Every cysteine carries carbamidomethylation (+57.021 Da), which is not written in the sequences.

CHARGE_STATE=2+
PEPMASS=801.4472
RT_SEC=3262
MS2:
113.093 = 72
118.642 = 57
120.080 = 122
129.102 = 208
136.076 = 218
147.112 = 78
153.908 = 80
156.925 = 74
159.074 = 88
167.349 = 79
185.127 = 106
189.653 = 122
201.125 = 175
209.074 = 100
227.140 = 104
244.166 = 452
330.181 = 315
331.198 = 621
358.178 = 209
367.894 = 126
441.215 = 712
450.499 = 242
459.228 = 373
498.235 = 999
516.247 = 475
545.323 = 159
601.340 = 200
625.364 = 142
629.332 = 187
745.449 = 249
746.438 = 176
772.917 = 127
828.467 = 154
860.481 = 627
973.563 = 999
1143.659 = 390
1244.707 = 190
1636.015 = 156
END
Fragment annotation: 147.112 -> y1+ +K, 244.166 -> y2+ +P, 331.198 -> y3+ +S, 545.323 -> y5+ +TI, 745.449 -> y7+ +SL, 860.481 -> y8+ +D, 973.563 -> y9+ +I, 1143.659 -> y11+ +GI, 1244.707 -> y12+ +T, 358.178 -> b3+ +(-17.03)-QFV, 459.228 -> b4+ +T, 516.247 -> b5+ +G, 629.332 -> b6+ +I, 129.102 -> y1-H2O+, 227.140 -> y2-NH3+, 441.215 -> b4-H2O+, 498.235 -> b5-H2O+, 330.181 -> a3+, 601.340 -> a6+, 201.125 -> int(VT), 120.080 -> imm. F
Proposed peptide: (-17.03)-QFVTGIIDSLTISPK
Reliability: 99%
Mods: cyclisation to pyroglutamate on the N-terminus
Chemical formula: C74H120N16O23
Calculated mass: 1600.8712 Da
Precursor error: +5.4 ppm
Cleavages seen: 10 of 14
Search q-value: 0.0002
Residues whose order the peaks leave open: Q1-V3, S9-L10, T11-I12

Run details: organism=Sus scrofa domesticus. Proteins were proteolysed with trypsin. Run on Q Exactive HF, fragmented with HCD.